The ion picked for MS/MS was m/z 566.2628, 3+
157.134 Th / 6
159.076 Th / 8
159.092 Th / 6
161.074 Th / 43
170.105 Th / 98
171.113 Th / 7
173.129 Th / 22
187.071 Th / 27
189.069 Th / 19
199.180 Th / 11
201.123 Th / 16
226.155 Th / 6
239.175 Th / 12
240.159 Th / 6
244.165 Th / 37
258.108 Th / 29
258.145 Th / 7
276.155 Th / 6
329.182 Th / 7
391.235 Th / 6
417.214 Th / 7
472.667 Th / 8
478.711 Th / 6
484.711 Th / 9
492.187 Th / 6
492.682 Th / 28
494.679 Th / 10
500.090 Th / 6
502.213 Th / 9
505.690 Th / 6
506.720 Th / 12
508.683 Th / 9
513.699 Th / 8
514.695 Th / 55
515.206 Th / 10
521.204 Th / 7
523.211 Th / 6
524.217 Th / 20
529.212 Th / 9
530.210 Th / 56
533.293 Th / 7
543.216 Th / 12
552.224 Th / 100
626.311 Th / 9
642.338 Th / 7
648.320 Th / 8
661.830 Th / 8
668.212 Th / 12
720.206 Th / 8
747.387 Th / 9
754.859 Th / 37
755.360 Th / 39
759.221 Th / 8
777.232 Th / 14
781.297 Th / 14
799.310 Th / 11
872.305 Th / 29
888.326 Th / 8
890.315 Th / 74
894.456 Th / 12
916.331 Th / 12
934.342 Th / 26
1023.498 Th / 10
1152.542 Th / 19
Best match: GMGEAVQ(deam)EFVDKEEK
Reliability: confident
Monoisotopic mass: 1695.7662 Da
Cleavages seen: 10 of 14
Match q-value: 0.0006
From protein: Double-strand break repair protein MRE11 (MRE11, P49959)
Organism: Homo sapiens
Measured neutral mass: 1695.767 Da
Residues whose order the peaks leave open: G1-M2, G3-E4, K12-E13, E14-K15
Matched peaks:
276.155 y2
533.293 y4
648.320 y5
747.387 y6
894.456 y7
1023.498 y8
1152.542 y9
626.311 y10^2
661.830 y11^2
754.859 y13^2
189.069 b2
258.145 y2-H2O
161.074 a2
755.360 y13^2 iso1

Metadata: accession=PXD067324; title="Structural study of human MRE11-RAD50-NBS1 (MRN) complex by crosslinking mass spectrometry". This one is from Homo sapiens. Sample conditions: material: purified recombinant MRN complex with ATM and DNA; strain: Expi293F (expression host); treatment: BS3 crosslinking with 80 bp dsDNA, ATP and ATM; extract: in-gel trypsin digest. The digesting enzyme was trypsin. Data acquired on Orbitrap Exploris 480. Processing: isotope clusters collapsed and converted to charge 1; other peaks left as measured.